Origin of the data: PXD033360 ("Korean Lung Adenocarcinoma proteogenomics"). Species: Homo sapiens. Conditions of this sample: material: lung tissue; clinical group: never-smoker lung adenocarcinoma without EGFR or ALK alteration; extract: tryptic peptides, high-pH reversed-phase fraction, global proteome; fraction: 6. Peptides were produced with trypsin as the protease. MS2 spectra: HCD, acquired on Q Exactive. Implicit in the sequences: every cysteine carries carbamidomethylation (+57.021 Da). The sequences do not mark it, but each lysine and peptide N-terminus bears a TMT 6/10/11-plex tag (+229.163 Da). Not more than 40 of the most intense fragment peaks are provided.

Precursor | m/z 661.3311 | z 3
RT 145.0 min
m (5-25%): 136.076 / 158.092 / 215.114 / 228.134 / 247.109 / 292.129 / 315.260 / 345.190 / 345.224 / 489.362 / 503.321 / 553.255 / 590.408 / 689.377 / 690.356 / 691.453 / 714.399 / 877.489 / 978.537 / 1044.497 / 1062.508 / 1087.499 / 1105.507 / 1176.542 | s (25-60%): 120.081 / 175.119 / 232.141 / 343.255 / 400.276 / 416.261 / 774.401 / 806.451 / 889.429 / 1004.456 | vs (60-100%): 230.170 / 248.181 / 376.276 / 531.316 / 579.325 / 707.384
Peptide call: LGMENDDTAVQYAIGR, probability 0.99
Elemental formula: C81[13C]4H137N22[15N]O29S; Matched intensity: 72%; Bonds covered: 14 of 15; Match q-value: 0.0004; Protein match: Cleavage stimulation factor subunit 1 (CSTF1, Q05048)
Peak assignments:
imm Y 136.08
y1-NH3 158.09
y1 175.12
y2-NH3 215.11
internal-VQ 228.13
intact tag 230.17
y2 232.14
internal-QY 292.13
a1 315.26
b1 343.26
y3 345.22
b2 400.28
y4 416.26
a3 503.32
b3 531.32
y5 579.33
y6-NH3 690.36
y6 707.38
b5 774.40
y7 806.45
y8 877.49
b6 889.43
y9 978.54
b7 1004.46
b8-H2O 1087.50
b8 1105.51
b9 1176.54